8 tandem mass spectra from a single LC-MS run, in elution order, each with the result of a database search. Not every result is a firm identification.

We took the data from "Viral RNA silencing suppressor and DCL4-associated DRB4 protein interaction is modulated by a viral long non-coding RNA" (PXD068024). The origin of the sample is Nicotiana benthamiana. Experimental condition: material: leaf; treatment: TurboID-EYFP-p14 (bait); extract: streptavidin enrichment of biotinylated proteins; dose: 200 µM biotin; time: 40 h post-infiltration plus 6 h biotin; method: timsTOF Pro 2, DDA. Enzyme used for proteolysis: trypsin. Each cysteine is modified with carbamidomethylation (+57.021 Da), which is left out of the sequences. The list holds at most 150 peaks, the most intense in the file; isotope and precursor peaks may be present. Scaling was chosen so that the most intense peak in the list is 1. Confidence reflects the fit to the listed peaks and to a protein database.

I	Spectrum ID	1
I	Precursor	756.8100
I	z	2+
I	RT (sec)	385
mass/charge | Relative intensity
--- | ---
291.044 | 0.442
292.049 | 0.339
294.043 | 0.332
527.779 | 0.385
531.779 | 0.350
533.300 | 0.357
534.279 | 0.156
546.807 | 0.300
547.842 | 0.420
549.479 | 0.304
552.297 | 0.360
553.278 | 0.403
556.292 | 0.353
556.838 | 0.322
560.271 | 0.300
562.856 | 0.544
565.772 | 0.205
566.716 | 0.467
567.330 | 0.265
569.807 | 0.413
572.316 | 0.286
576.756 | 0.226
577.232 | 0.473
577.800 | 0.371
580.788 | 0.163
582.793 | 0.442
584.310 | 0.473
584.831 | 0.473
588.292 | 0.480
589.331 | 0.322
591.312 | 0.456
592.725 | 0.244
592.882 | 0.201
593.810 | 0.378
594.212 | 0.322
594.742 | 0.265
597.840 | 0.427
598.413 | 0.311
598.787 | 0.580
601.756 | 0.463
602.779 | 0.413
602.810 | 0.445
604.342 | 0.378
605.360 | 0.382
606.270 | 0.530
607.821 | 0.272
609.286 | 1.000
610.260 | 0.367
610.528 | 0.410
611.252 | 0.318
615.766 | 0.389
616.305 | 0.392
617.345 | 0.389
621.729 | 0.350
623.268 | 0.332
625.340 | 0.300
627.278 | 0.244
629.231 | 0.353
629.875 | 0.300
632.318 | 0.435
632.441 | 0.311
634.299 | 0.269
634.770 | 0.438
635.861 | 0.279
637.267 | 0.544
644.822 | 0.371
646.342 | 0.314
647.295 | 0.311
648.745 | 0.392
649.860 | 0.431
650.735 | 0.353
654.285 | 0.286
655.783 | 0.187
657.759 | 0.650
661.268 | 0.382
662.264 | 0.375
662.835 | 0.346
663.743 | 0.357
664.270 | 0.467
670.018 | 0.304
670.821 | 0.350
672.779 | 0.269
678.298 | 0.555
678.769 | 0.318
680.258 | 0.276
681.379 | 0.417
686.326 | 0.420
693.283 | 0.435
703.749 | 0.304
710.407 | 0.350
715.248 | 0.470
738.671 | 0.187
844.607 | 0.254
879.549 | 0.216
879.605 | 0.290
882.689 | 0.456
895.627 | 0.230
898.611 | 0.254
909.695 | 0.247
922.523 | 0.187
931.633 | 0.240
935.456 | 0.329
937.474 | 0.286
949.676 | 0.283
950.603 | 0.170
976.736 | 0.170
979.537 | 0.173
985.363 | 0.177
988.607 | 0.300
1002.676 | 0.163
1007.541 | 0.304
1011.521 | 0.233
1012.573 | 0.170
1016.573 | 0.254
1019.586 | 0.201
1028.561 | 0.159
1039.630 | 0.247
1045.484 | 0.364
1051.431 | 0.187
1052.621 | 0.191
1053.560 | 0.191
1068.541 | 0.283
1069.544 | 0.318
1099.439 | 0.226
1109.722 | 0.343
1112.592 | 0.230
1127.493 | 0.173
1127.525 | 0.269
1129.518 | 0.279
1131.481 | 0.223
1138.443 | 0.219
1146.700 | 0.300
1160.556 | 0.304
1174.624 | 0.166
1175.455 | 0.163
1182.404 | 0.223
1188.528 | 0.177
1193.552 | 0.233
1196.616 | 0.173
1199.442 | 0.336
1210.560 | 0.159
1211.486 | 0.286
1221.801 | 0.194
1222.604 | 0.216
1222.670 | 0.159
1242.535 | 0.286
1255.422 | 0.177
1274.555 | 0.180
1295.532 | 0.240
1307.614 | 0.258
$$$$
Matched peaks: no ion series assigned
Candidates, best first: none found
Precursor neutral mass: 1511.605 Da

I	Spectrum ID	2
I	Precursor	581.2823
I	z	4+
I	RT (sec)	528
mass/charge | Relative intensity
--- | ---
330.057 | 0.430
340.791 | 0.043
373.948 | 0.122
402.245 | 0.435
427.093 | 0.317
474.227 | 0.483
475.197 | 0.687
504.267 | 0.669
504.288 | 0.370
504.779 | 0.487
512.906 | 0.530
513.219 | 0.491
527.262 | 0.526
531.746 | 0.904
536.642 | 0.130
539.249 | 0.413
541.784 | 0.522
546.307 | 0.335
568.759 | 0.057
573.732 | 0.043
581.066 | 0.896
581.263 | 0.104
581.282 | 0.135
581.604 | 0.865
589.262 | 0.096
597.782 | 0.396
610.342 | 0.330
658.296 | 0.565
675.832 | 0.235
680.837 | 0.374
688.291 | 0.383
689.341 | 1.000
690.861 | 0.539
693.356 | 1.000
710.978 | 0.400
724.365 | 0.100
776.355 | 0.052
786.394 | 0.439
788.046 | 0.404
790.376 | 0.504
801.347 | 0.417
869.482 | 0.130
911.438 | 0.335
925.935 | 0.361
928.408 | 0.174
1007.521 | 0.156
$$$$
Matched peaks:
ion	m/z
y3	402.245
y5	610.342
y9	1007.521
y9^2	504.267
y12^2	689.341
b11^2	658.296
y12-NH3^2	680.837
b8-NH3	928.408
prec^4	581.282
Candidates, best first: {"NSERSEIENQQPGDKAHQVR": "50%", "something else": "50%"}
Precursor neutral mass: 2321.100 Da

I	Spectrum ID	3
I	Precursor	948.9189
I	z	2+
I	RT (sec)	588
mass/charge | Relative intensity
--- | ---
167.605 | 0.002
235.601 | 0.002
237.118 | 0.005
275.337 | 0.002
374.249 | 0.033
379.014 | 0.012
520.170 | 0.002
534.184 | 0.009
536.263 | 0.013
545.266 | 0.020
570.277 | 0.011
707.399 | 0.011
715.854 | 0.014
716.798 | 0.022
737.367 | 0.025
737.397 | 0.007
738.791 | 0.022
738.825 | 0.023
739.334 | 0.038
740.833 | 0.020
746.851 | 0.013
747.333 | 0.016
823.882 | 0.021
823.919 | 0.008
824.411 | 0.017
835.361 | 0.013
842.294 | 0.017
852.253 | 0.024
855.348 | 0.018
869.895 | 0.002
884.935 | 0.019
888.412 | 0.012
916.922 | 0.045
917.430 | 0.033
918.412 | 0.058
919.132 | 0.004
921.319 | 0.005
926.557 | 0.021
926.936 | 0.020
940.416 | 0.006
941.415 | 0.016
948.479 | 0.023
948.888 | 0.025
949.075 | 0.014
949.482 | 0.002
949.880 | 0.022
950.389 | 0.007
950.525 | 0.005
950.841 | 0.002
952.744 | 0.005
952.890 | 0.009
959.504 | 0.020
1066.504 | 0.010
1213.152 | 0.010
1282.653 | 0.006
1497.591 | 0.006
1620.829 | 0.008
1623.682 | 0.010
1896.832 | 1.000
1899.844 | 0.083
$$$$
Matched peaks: no ion series assigned
Candidates, best first: unknown
Precursor neutral mass: 1895.823 Da

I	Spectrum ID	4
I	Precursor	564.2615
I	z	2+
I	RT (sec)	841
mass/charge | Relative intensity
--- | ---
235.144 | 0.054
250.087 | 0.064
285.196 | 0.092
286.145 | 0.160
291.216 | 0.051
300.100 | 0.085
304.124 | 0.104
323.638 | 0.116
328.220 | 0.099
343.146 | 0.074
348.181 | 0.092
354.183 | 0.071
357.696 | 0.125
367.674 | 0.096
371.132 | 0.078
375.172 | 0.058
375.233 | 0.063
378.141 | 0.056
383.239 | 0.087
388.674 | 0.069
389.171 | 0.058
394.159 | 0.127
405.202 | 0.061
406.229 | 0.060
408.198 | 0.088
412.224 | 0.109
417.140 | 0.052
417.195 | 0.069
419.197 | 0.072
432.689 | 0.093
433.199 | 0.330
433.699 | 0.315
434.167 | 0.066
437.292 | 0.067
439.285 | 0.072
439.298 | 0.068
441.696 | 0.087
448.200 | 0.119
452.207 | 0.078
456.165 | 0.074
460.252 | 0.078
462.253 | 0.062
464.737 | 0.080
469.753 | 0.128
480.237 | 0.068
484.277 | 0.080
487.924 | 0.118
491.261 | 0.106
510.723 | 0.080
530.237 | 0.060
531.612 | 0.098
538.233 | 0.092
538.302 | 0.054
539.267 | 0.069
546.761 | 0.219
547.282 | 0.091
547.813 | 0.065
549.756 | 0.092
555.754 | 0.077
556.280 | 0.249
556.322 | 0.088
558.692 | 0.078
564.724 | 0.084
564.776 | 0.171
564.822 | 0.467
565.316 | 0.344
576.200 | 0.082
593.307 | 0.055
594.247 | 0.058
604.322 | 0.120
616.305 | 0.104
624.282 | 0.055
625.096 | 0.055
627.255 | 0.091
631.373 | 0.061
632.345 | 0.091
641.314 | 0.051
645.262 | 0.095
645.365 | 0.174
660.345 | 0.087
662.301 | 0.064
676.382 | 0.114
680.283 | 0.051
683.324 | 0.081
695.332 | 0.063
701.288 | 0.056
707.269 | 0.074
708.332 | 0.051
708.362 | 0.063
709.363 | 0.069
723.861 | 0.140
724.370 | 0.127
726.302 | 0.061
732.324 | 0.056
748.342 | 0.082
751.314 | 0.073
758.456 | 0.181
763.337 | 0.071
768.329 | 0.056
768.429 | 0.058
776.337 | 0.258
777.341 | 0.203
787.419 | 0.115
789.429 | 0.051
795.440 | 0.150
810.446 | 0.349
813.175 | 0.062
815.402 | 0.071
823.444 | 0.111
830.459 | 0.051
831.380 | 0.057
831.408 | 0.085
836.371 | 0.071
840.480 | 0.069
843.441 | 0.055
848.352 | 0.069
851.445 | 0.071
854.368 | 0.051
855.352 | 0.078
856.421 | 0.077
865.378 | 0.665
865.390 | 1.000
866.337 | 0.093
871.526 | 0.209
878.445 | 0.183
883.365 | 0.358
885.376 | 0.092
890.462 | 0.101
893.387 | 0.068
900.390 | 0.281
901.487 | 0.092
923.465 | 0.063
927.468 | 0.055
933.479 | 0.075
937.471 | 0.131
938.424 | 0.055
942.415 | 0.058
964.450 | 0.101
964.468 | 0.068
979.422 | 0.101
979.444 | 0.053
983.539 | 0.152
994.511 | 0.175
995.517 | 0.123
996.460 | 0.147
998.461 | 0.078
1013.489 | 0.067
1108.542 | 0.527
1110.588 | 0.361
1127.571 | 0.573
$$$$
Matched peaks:
ion	m/z
y2	250.087
y3	378.141
y6	768.329
y7	865.390
y7^2	433.199
y8	964.450
b7	878.445
y6-NH3	751.314
y7-NH3	848.352
a2	235.144
prec-NH3^2	555.754
y7^2 13C	433.699
Candidates, best first: {"YVPKDFQCA": "35%", "something else": "65%"}
Precursor neutral mass: 1126.508 Da

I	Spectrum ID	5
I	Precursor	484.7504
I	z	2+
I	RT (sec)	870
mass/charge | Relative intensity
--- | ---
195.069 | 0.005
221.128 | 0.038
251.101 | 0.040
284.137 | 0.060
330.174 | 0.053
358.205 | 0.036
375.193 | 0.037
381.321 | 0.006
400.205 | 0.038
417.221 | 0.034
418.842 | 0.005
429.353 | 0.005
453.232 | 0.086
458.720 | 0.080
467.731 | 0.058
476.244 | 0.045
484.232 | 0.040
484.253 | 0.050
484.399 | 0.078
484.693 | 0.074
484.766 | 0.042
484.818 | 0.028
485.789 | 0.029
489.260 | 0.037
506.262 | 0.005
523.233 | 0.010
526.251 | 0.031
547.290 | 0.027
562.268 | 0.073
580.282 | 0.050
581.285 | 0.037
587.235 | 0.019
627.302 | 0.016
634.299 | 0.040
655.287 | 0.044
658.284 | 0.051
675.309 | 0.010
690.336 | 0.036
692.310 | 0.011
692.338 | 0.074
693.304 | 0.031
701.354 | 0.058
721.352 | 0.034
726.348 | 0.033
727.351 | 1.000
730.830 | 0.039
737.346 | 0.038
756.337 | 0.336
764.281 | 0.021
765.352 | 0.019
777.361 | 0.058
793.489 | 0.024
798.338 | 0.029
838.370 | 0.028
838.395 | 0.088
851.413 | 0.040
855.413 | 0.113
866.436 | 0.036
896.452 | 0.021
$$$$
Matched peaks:
ion	m/z
y3	417.221
y4	580.282
y5	727.351
y6	855.413
y6-NH3	838.395
b6-NH3	777.361
prec-NH3^2	476.244
y4 13C	581.285
Candidates, best first: {"LQFYQNR": "70%", "something else": "30%"}
Precursor neutral mass: 967.486 Da

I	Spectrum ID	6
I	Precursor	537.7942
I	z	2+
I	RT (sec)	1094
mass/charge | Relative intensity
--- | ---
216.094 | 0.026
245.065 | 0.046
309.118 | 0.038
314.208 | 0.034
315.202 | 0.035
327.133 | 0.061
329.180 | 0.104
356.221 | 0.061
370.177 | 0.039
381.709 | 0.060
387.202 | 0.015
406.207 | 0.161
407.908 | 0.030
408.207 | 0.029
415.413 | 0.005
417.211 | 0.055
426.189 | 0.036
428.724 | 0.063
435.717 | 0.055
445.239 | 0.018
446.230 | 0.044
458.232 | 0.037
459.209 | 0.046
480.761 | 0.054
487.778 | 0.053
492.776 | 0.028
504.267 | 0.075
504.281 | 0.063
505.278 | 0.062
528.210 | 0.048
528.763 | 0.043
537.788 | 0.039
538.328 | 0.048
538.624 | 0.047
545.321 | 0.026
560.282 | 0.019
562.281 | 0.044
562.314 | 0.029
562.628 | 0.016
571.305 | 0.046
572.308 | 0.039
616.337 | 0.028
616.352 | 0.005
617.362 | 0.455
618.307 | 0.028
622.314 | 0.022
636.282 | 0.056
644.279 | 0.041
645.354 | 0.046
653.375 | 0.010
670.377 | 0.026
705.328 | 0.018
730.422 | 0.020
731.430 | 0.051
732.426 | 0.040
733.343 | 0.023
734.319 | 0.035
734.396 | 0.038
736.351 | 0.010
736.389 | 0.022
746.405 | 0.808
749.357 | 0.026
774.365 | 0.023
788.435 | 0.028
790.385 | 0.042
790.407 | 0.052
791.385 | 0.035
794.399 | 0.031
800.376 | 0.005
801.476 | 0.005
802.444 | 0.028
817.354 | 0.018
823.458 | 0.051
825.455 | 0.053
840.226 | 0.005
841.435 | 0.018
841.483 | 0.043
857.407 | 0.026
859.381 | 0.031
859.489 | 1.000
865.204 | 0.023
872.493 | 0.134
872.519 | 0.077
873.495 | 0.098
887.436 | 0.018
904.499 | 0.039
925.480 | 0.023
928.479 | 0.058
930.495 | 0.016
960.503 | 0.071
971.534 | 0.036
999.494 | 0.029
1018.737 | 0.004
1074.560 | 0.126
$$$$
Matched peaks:
ion	m/z
y4	504.281
y5	617.362
y6	746.405
y7	859.489
b2	216.094
b3	329.180
b4	458.232
b5	571.305
b6	670.377
y3-H2O	387.202
y7-H2O	841.483
internal-LVT	314.208
internal-LEL	356.221
Candidates, best first: {"SQLELVTER": "55%", "something else": "45%"}
Precursor neutral mass: 1073.574 Da

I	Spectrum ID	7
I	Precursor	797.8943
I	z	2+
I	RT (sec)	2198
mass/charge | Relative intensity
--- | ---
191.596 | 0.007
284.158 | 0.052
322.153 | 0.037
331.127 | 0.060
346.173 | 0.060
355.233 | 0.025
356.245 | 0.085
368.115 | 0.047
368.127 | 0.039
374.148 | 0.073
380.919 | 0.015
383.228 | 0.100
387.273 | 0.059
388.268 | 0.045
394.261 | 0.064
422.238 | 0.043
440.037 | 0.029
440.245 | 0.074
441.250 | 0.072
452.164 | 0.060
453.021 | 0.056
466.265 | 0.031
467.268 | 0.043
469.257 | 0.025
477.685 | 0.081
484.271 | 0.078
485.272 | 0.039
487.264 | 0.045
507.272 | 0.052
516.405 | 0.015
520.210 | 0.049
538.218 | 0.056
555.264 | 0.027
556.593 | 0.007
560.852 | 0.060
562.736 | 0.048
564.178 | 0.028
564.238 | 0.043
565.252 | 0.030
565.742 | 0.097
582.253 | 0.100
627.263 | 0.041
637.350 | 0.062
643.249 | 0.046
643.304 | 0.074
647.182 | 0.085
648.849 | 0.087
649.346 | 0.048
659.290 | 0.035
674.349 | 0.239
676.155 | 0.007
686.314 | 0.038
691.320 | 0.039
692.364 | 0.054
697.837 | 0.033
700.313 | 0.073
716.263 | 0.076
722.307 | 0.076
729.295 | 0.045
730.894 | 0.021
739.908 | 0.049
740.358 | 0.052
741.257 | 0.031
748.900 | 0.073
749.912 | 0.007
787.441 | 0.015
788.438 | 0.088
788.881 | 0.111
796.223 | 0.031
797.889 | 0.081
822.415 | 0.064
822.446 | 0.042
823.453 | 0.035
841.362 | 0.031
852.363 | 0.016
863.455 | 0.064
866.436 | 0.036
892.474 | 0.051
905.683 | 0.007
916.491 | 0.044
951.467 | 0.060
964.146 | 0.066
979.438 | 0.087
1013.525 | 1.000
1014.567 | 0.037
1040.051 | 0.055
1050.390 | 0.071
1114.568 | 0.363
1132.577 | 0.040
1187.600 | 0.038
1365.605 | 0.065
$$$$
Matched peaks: no ion series assigned
Candidates, best first: unknown
Precursor neutral mass: 1593.774 Da

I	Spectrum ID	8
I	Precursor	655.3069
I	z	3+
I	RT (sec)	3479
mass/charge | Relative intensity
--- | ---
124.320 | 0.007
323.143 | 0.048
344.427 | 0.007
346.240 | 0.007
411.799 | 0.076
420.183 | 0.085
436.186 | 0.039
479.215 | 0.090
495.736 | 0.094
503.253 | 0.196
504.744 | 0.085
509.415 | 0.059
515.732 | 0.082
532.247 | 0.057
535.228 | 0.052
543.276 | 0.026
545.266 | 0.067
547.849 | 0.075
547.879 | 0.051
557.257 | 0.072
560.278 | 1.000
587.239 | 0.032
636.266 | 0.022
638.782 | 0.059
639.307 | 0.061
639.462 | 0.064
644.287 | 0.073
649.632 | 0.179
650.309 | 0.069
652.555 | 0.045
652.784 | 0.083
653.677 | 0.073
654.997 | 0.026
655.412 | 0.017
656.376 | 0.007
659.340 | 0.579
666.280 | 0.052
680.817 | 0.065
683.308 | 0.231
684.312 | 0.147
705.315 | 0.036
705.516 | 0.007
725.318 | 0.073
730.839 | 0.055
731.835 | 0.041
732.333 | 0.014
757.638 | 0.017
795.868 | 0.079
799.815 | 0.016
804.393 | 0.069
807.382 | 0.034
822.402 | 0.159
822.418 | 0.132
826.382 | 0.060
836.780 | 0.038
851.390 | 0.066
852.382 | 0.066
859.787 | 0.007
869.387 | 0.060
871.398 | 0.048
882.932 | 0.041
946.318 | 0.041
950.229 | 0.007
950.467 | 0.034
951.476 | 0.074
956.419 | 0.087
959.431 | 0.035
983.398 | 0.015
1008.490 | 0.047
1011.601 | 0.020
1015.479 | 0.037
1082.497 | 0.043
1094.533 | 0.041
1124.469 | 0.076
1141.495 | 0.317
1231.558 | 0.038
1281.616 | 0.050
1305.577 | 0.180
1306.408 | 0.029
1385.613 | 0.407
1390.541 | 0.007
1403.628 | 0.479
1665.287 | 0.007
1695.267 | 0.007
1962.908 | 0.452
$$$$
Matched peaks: no ion series assigned
Candidates, best first: unknown
Precursor neutral mass: 1962.899 Da
Part of the spectrum fits: NAHSATTWSGQYVGGAEAR (3+), giving y6 560.278, b7 683.308, b8 869.387, y9 950.467, b9 956.419, b11 1141.495, b13 1403.628